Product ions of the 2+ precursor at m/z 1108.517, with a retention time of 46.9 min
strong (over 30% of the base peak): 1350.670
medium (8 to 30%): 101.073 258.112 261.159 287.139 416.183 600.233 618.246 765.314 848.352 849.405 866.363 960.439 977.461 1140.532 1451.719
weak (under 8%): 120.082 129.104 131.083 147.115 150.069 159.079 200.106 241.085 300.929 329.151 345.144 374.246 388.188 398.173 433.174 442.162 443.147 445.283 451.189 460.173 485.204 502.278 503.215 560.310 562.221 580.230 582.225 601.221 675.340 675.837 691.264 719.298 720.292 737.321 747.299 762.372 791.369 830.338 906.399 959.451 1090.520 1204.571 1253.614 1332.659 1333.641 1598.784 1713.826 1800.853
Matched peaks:
m/z 147.12: y1
m/z 261.16: y2
m/z 374.25: y3
m/z 445.28: y4
m/z 560.31: y5
m/z 675.34: y6
m/z 762.37: y7
m/z 849.41: y8
m/z 977.46: y9
m/z 1140.53: y10
m/z 1253.61: y11
m/z 1350.67: y12
m/z 675.84: y12(2+)
m/z 1451.72: y13
m/z 1598.78: y14
m/z 1713.83: y15
m/z 1800.85: y16
m/z 159.08: b2
m/z 287.14: b3
m/z 416.18: b4
m/z 503.22: b5
m/z 618.25: b6
m/z 765.31: b7
m/z 866.36: b8
m/z 129.10: y1-H2O
m/z 959.45: y9-H2O
m/z 960.44: y9-NH3
m/z 1332.66: y12-H2O
m/z 1333.64: y12-NH3
m/z 398.17: b4-H2O
m/z 485.20: b5-H2O
m/z 600.23: b6-H2O
m/z 601.22: b6-NH3
m/z 747.30: b7-H2O
m/z 848.35: b8-H2O
m/z 131.08: a2
m/z 388.19: a4
m/z 737.32: a7
m/z 200.11: int(AQ)
m/z 258.11: int(QE)
m/z 329.15: int(AQE)
m/z 345.14: int(QES)
m/z 451.19: int(SDFT)
m/z 460.17: int(QESD)
m/z 101.07: imm(Q)
m/z 120.08: imm(F)
Ranked matches:
1) SAQESDFTPLYQSSDDAINK (prob. 0.99)
Chemical formula: C94H142N24O38; Matched intensity: 87%; Bond coverage: 18 of 19; Source protein: Formate--tetrahydrofolate ligase (fhs, A0AB35FYW7)

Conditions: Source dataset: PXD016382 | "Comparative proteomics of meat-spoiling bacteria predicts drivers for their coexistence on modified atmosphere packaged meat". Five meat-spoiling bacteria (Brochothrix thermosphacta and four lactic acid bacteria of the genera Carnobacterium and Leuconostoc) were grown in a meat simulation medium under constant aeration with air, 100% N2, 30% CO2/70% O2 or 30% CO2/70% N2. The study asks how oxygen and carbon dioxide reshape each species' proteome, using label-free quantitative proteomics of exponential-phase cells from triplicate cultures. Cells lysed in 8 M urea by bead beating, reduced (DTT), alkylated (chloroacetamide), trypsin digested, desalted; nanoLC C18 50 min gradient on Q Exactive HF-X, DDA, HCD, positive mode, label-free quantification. The sample: material: bacterial cells; medium: meat simulation medium; time: exponential growth phase. Cleaved with trypsin. Run on Q Exactive HF-X, fragmented with HCD.